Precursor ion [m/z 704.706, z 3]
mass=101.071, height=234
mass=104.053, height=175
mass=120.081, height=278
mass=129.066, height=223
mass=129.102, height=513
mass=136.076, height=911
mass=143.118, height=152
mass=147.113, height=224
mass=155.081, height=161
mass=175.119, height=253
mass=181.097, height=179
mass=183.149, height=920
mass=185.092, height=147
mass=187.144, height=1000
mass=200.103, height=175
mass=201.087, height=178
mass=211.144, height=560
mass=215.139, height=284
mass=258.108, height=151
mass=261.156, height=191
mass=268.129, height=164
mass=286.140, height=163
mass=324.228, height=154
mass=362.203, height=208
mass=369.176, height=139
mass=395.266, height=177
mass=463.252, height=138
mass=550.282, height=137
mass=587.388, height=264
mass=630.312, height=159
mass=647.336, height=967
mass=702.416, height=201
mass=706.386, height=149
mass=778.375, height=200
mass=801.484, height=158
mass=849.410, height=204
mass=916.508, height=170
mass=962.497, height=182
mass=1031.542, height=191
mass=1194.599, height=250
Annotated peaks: 147.113 [y1] | 261.156 [y2] | 362.203 [y3] | 463.252 [y4] | 550.282 [y5] | 647.336 [y6] | 778.375 [y7] | 849.410 [y8] | 962.497 [y9] | 129.066 [b2] | 200.103 [b3] | 129.102 [y1-H2O] | 630.312 [y6-NH3] | 101.071 [a2] | 258.108 [internal-AEG] | 286.140 [internal-GLD] | 324.228 [internal-PII] | 395.266 [internal-PIIA] | 104.053 [imm(M)]
Candidate sequences:
1. GAAEGLDGLGVPIIAMPSTTNK	99%
Cleavages seen: 11 of 21; Organism: Drosophila melanogaster
Probably co-isolated: TLYDDVDVVTIR [z=2] - 175.119 [y1] | 215.139 [b2] | 587.388 [y5] | 702.416 [y6] | 801.484 [y7] | 916.508 [y8] | 1031.542 [y9] | 1194.599 [y10]

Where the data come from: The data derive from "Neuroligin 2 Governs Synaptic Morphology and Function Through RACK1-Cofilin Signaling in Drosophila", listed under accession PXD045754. The sample material stems from Drosophila melanogaster. Sample details: extract: affinity pull-down. The protein sample was treated with trypsin for digestion. Spectra from Q Exactive, fragmentation method HCD.